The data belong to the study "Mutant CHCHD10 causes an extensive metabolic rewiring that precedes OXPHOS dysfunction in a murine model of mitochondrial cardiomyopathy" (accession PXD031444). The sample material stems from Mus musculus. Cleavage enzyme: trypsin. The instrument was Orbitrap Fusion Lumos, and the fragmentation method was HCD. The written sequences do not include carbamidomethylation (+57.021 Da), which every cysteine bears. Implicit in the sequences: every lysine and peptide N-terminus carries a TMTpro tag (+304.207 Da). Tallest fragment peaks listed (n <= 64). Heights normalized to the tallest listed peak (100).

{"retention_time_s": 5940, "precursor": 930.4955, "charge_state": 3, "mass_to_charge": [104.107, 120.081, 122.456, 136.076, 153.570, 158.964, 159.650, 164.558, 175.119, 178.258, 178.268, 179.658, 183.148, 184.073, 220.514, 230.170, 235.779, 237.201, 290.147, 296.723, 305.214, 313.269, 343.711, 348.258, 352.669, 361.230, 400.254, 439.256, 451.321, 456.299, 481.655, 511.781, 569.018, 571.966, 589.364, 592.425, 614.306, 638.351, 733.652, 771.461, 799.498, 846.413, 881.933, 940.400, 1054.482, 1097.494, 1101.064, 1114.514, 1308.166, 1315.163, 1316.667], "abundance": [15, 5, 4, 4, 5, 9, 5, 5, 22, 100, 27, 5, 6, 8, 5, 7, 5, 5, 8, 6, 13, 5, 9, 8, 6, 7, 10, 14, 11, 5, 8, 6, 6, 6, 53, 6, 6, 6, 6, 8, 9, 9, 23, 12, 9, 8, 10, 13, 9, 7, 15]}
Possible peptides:
- GVQPLLDAVTTYLPSPEEREDR | 90%
Mods: only the fixed ones | Elemental formula: C116[13C]7H198N30[15N]2O41 | Calculated monoisotopic mass: 2788.4568 Da | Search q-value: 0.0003 | Species: Mus musculus | Order taken from the database: G1-Q3, P4-L5, L6-D7, V9-Y12, P14-E17, E18-E20
Matched peaks: [(175.119, "y1"), (290.147, "y2"), (352.669, "y5 2+"), (1114.514, "y9"), (614.306, "y10 2+"), (846.413, "y14 2+"), (881.933, "y15 2+"), (1101.064, "y19 2+"), (589.364, "b3"), (799.498, "b5"), (1308.166, "b21 2+"), (1097.494, "y9-NH3"), (439.256, "internal PLLD"), (136.076, "imm Y"), (305.214, "cleaved tag")]